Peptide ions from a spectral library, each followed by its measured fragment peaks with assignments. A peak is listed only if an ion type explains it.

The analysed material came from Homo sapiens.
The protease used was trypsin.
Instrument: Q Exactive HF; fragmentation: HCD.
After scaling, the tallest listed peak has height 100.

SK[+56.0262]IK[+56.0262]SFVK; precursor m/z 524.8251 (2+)
84.082 [100] "imm(K-NH3)"
86.097 [88] "imm(L/I)"
777.490 [75] "y6"
272.161 [61] "b2"
664.404 [47] "y5"
129.103 [42] "y1-H2O"
147.113 [28] "y1"
480.281 [26] "y4"
120.081 [17] "imm(F)"
385.246 [17] "b3"
130.087 [17] "y1-NH3"
481.304 [13] "y7++"
254.150 [8] "b2-H2O"
246.181 [8] "y2"
419.230 [8] "int K[+56.0262]SF"
393.249 [7] "y3"
518.301 [5] "int K[+56.0262]SFV"
228.172 [4] "y2-H2O"
334.176 [4] "int SFV"
532.311 [4] "int IK[+56.0262]SF"
367.236 [4] "b3-H2O"
Reliability: 90%

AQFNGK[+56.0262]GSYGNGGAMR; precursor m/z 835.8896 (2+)
969.423 [100] "y10"
200.104 [52] "b2"
1210.566 [38] "y12"
662.307 [30] "y7"
1324.610 [27] "y13"
825.370 [25] "y8"
912.402 [21] "y9"
183.077 [18] "b2-NH3"
1471.682 [18] "y14"
175.120 [17] "y1"
1153.542 [16] "y11"
491.242 [12] "y5"
120.081 [11] "imm(F)"
605.284 [9] "y6"
952.395 [8] "y10-NH3"
347.172 [8] "b3"
319.143 [8] "int FNG"
356.195 [6] "int NGK[+56.0262]"
262.119 [6] "int FN"
1307.583 [6] "y13-NH3"
242.150 [5] "int GK[+56.0262]"
306.160 [5] "y2"
951.414 [5] "y10-H2O"
518.238 [5] "b5"
685.338 [5] "b6-NH3"
434.220 [4] "y4"
Reliability: 90%

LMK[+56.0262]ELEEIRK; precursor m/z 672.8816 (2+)
916.511 [100] "y7"
1100.633 [86] "y8"
550.820 [70] "y8++"
787.469 [69] "y6"
217.138 [61] "a2"
616.341 [43] "y9++"
429.253 [41] "b3"
416.299 [21] "y3"
545.341 [20] "y4"
314.171 [20] "int K[+56.0262]E"
303.213 [17] "y2"
129.103 [17] "y1-H2O"
245.132 [16] "b2"
558.297 [15] "b4"
898.504 [15] "y7-H2O"
316.170 [14] "int MK[+56.0262]"
147.113 [11] "y1"
445.211 [10] "int MK[+56.0262]E"
1231.667 [10] "y9"
286.176 [9] "int K[+56.0262]E-CO"
427.255 [7] "int K[+56.0262]EL"
296.161 [7] "int K[+56.0262]E-H2O"
104.053 [7] "imm(M)"
102.056 [6] "imm(E)"
607.337 [5] "y9-H2O++"
663.876 [5] "parent-H2O++"
130.086 [5] "y1-NH3"
Reliability: 90%

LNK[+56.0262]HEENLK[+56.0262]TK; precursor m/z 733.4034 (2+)
129.102 [100] "y1-H2O"
1054.553 [18] "y8"
619.840 [15] "y9++"
412.255 [14] "b3"
248.160 [13] "y2"
917.493 [13] "y7"
676.863 [9] "y10++"
724.892 [9] "parent-NH3++"
432.281 [8] "y3"
1034.527 [8] "b8"
200.140 [8] "a2"
527.781 [7] "y8++"
147.113 [7] "y1"
788.456 [5] "y6"
110.072 [4] "imm(H)"
Reliability: 90%